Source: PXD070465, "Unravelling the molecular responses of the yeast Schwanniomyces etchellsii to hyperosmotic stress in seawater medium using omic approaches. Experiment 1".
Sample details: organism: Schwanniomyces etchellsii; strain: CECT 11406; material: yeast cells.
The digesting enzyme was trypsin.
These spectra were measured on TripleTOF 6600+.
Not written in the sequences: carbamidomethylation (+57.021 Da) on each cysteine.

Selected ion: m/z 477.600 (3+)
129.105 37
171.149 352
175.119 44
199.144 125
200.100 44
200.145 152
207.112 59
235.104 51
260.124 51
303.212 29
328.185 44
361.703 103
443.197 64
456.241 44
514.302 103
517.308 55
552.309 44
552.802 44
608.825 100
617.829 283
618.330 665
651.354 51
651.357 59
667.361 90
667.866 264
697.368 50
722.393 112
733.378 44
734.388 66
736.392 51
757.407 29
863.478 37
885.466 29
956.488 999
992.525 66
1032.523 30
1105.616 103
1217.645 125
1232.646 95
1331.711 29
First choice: VVELEKTDDVKR [very high, 99%]
Molecular formula: C61H107N17O22; Calculated mass: 1429.7777 Da; Explained intensity: 18%; Backbone bonds with an ion: 7 of 11; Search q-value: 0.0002; Precursor neutral mass: 1429.778 Da; Residues whose order the peaks leave open: L4-K6, T7-D8, D9-V10
Ions assigned: 171.149: a2; 199.144: b2; 1232.646: y10; 517.308: y4; 175.119: y1; 328.185: b3; 552.309: y9++; 733.378: y6; 303.212: y2; 1331.711: y11